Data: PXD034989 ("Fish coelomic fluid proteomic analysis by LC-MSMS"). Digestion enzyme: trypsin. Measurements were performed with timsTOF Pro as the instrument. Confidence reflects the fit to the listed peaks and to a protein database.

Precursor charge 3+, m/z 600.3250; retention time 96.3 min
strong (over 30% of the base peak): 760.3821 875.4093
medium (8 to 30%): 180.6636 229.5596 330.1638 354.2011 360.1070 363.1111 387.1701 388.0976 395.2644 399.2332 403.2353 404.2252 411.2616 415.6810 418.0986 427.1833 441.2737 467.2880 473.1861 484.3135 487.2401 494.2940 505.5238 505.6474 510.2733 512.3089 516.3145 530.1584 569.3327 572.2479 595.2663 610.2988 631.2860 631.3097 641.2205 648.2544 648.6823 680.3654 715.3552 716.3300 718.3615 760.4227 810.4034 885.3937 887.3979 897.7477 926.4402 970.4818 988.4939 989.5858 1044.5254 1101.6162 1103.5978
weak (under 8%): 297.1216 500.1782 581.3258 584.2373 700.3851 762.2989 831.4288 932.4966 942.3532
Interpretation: EVLVAWLIDDELVER
Certainty: 99%
Also possible: nothing close
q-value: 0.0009; Residues the ladder does not order: E1-V4, W6-L7, D10-E11, V13-R15
Marked peaks: 403.24 y3, 516.31 y4, 760.38 y6, 875.41 y7, 988.49 y8, 441.27 b4, 512.31 b5, 970.48 y8-H2O, 494.29 b5-H2O, 484.31 a5, 360.11 internal DDE, 473.19 internal IDDE